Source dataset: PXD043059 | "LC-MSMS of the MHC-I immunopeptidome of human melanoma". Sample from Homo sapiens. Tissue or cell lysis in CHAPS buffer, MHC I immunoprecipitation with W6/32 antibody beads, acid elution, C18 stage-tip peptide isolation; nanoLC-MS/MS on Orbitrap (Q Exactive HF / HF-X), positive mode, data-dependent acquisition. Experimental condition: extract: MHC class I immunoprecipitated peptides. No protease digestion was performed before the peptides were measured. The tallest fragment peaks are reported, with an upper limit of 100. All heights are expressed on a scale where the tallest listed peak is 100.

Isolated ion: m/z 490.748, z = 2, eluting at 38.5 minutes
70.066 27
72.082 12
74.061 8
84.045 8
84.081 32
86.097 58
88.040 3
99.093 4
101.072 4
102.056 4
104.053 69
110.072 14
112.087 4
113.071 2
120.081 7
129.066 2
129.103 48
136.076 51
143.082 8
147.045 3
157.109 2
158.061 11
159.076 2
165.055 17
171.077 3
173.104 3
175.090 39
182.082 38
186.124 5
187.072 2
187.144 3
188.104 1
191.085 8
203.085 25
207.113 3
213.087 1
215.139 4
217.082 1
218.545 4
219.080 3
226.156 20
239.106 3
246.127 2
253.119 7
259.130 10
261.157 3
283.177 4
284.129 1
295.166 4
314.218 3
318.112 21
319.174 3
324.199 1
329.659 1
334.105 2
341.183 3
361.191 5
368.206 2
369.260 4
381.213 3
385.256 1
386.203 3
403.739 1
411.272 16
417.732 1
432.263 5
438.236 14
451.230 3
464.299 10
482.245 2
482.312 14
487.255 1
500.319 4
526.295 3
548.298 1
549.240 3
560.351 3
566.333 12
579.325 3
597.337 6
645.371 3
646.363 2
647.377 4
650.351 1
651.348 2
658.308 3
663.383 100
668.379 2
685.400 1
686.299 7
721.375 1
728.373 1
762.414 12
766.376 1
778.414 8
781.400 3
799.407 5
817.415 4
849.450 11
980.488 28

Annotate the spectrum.
y1 +Y (182.082); y2 +A (253.119); y3 +K (381.213); y4 +G (438.236); y5 +K (566.333); y6 +P (663.383); y7 +D (778.414); y8 +A (849.450); b2 +MA (203.085); b3 +D (318.112); b7 (728.373); y6-NH3 (646.363); b8-H2O (781.400); a2 (175.090); precursor (980.488); internal-AD-CO (159.076); internal-KG (186.124); internal-AD (187.072); internal-DP (213.087); internal-PK (226.156); internal-PKG (283.177); internal-KGK (314.218); internal-DPK (341.183); internal-KGKA (385.256); internal-PKGK (411.272); internal-PKGKA (482.312); immonium P (70.066); immonium K-NH3 (84.081); immonium D (88.040); immonium M (104.053); immonium Y (136.076)

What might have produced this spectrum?
MADPKGKAY
Confidence: confident, 99%

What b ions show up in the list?
b2, b3 and b7.

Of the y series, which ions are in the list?
y1, y2, y3, y4, y5, y6, y7 and y8.

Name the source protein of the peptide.
Distal membrane-arm assembly complex protein 1 (DMAC1, Q96GE9), residues 105 to 113.

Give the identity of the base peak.
m/z 663.383 = y6; the last 6 residues (PKGKAY), charge 1+.